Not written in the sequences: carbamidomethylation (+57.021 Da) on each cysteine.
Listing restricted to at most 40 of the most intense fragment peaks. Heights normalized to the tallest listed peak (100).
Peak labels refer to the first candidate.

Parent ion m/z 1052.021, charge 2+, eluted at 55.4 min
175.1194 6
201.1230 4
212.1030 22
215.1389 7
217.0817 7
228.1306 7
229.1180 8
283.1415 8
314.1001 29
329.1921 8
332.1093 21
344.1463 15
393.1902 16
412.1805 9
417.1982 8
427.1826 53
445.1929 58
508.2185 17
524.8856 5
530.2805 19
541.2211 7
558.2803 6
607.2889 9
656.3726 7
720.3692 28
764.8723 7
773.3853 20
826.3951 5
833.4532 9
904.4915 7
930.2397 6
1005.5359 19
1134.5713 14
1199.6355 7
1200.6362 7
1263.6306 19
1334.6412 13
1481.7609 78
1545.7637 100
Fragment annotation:
- 175.1194: y1
- 393.1902: y3
- 508.2185: y4
- 607.2889: y5
- 720.3692: y6
- 833.4532: y7
- 904.4915: y8
- 1005.5359: y9
- 1134.5713: y10
- 1263.6306: y11
- 1334.6412: y12
- 1545.7637: y14
- 773.3853: y14++
- 229.1180: b2
- 344.1463: b3
- 445.1929: b4
- 558.2803: b5
- 329.1921: y3-CH4SO
- 656.3726: y6-CH4SO
- 1481.7609: y14-CH4SO
- 764.8723: y14-NH3++
- 427.1826: b4-H2O
- 201.1230: a2
- 417.1982: a4
- 530.2805: a5
- 212.1030: internal PN
- 215.1389: internal TL
- 217.0817: internal DT
- 283.1415: internal PNA
- 314.1001: internal DDT-H2O
- 332.1093: internal DDT
- 412.1805: internal PNAE
- 541.2211: internal PNAEE
Plausible peptides:
1. IDDTLPNAEETALLVDM(ox)AR - 0.99
Chemical formula: C88H147N23O34S
Calculated monoisotopic mass: 2102.0202 Da
Share of listed intensity explained: 95%
Cleavages seen: 15 of 18
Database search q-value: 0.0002
From protein: Soluble lytic murein transglycosylase SdpA (sdpA, A0A0H3C7P1)
Residues: 468-486
Measured neutral mass: 2102.027 Da
Specificity: one end was not made by the enzyme

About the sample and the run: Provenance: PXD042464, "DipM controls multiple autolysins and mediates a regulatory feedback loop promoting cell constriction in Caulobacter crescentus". The analysed material came from Caulobacter vibrioides. Experimental condition: strain: NA1000 derivative; material: cells; extract: anti-FLAG co-immunoprecipitation after formaldehyde crosslinking. Digestion was done with trypsin. Instrument used: Q Exactive Plus. Fragmentation used: HCD.